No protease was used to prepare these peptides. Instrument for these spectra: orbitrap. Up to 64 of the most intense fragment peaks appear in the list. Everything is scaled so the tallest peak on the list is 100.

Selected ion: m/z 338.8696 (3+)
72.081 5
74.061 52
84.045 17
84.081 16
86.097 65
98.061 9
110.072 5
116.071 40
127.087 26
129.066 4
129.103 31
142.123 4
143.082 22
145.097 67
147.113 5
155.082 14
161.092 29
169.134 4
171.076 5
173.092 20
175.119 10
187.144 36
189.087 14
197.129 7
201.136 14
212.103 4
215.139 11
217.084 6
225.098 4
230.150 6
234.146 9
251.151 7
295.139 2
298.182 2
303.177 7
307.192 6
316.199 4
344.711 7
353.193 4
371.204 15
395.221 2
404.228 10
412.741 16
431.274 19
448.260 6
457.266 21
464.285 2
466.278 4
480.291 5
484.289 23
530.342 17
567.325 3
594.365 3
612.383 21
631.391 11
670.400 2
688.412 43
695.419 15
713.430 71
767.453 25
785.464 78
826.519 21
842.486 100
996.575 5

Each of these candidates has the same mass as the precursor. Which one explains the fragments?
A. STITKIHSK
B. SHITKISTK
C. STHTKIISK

A, i.e. STITKIHSK. Matched b and y ion counts: 10 for A, 6 for B and 6 for C.

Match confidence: 0.99
Marked peaks: y1++ = 74.061, imm K-NH3 = 84.081, imm L/I = 86.097, imm H = 110.072, y1-H2O = 129.103, y1 = 147.113, a2 = 161.092, b2-H2O = 171.076, b2 = 189.087, y2 = 234.146, y5-NH3++ = 298.182, y3-H2O = 353.193, y3 = 371.204, y8++ = 464.285, y4-H2O = 466.278, internal TKIH = 480.291, y4 = 484.289, y5-H2O = 594.365, y5 = 612.383, y6-H2O = 695.419, y6 = 713.430, y7 = 826.519